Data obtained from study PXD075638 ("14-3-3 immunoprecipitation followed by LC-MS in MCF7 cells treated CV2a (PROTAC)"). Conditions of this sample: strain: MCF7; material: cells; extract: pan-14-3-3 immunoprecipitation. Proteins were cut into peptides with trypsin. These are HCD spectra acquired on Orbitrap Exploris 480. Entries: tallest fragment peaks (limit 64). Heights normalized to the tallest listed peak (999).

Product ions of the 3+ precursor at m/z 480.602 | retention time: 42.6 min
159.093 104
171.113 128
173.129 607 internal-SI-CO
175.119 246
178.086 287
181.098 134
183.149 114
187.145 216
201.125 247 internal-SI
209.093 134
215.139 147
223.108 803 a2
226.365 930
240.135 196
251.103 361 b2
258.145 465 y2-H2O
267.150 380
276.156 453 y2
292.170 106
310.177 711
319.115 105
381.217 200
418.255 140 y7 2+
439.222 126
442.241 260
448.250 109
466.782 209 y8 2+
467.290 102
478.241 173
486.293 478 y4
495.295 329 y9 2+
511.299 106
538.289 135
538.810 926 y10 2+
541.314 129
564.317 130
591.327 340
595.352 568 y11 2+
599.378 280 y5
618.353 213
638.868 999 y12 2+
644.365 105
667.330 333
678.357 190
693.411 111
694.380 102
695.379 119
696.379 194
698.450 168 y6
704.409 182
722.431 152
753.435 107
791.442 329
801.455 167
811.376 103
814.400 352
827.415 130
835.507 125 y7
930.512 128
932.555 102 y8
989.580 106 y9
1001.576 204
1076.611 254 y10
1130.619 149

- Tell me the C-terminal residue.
  Residue: lysine (K).

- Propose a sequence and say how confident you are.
  YSISGPHVLPIEK
ID confidence: 99%

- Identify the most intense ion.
  The peak at m/z 638.868 is the ion y12 2+, which here means the last 12 residues (SISGPHVLPIEK), charge 2+.